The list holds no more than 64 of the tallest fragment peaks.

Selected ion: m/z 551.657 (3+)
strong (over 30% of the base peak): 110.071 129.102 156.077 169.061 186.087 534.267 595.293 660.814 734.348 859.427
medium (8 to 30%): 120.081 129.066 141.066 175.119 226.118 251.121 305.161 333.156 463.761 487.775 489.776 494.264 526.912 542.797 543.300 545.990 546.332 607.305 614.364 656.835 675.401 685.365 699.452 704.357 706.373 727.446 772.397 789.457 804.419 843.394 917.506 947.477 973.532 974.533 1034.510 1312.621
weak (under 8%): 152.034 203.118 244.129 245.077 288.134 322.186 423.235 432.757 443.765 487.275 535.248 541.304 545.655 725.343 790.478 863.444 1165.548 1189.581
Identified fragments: H immonium = 110.071; y(1) = 175.119; b(8)(2+) = 432.757; y(8)(2+) = 463.761; b(9)(2+) = 489.776; p-18(3+) = 545.655; b(6) = 614.364; a(7) = 699.452; b(7) = 727.446; y(7) = 789.457
Best hit: RLATATIHNTTAVKR
P(correct): 90%
Modified residues: none; Explained intensity: 15%; Protein's organism: Akkermansia muciniphila; Precursor neutral mass: 1651.949 Da; Residues whose order the peaks leave open: R1-T6, T10-K14

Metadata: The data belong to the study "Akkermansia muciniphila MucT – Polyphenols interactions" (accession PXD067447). Species of origin: Akkermansia muciniphila ATCC BAA-835. The digest was prepared with trypsin. Instrument = Orbitrap Exploris 480; fragmentation = HCD.